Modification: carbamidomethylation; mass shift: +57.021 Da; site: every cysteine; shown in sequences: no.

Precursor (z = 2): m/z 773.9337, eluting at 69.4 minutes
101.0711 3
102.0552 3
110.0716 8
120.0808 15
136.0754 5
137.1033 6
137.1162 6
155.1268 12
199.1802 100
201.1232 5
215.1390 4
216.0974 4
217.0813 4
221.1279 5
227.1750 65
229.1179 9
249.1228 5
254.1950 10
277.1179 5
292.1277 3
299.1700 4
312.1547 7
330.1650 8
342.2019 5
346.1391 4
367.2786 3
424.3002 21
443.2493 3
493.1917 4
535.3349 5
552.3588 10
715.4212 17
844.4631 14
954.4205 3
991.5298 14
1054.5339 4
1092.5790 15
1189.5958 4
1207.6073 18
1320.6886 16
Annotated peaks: imm. Q at 101.07, imm. E at 102.06, imm. F at 120.08, imm. Y at 136.08, y1-H2O at 137.12, y1 at 155.13, a2 at 199.18, int LD-CO at 201.12, int DT at 217.08, int TF-CO at 221.13, b2 at 227.18, int LD at 229.12, int TF at 249.12, y2 at 254.20, int FE at 277.12, int YQ at 292.13, int QGL at 299.17, int LDT-H2O at 312.15, int LDT at 330.17, int LLD at 342.20, y3 at 367.28, y4 at 424.30, int LLDT at 443.25, int DTFE at 493.19, y5-NH3 at 535.33, y5 at 552.36, y6 at 715.42, y7 at 844.46, y8 at 991.53, y9 at 1092.58, y10-H2O at 1189.60, y10 at 1207.61, y11 at 1320.69
Match: LLLDTFEYQGLVK[Label:13C(6)15N(2)]
How sure: 0.99
Modified residues: a heavy SILAC label on K13; Calculated mass: 1545.8534 Da; Precursor mass error: -0.4 ppm; Intensity explained: 93%; Bonds covered: 11 of 12; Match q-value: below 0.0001; Protein match: Centromere protein V (CENPV, Q7Z7K6); Protein positions: 135-147; Measured neutral mass: 1545.853 Da

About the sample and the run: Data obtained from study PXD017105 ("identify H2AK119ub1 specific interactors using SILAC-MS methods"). The biological material was derived from Homo sapiens. Conditions of this sample: strain: HEK293T; material: nuclear extract pull-down; extract: mononucleosome pull-down, in-gel digest; bait: H2AK119ub1 mononucleosome and unmodified H2A mononucleosome mixed. Digestion was done with trypsin. Fragmentation was carried out by HCD, with Q Exactive as the instrument.